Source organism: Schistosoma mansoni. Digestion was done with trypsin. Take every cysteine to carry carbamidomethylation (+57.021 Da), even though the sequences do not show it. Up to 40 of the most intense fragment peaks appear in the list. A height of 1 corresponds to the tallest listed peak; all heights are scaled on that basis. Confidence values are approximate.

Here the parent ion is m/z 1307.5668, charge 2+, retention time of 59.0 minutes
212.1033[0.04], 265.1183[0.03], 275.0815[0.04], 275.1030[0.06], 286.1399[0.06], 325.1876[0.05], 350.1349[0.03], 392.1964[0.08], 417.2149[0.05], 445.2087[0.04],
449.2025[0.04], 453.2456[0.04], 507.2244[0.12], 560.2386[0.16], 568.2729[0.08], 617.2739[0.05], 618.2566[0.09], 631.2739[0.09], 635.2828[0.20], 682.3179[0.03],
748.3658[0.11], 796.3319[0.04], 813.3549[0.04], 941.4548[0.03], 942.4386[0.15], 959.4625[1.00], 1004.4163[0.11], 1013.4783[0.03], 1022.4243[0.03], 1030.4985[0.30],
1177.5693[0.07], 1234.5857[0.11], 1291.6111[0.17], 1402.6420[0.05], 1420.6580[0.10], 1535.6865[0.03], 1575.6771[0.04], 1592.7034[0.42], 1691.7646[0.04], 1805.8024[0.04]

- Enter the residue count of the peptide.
  The peptide has 24 residues.

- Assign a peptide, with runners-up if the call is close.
  EYGLDACNVGDEGGFAPNIQDNMK 99%

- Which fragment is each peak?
  int(PN) at 212.1033, a2 at 265.1183, int(CN) at 275.0815, b2-H2O at 275.1030, int(GLD) at 286.1399, int(PNI) at 325.1876, b3 at 350.1349, y3 at 392.1964, b4-H2O at 445.2087, int(YGLD) at 449.2025, int(PNIQ) at 453.2456, y4 at 507.2244, b5-H2O at 560.2386, int(PNIQD) at 568.2729, y5-H2O at 617.2739, y5-NH3 at 618.2566, b6-H2O at 631.2739, y5 at 635.2828, int(PNIQDN) at 682.3179, y6 at 748.3658, y8-H2O at 941.4548, y8-NH3 at 942.4386, y8 at 959.4625, b9-H2O at 1004.4163, y9-NH3 at 1013.4783, b9 at 1022.4243, y9 at 1030.4985, y10 at 1177.5693, y11 at 1234.5857, y12 at 1291.6111, y13-H2O at 1402.6420, y13 at 1420.6580, y14 at 1535.6865, y15-NH3 at 1575.6771, y15 at 1592.7034, y16 at 1691.7646, y17 at 1805.8024

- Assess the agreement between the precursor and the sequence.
  Compared with the calculated m/z (1307.5629), the error amounts to +3.0 ppm.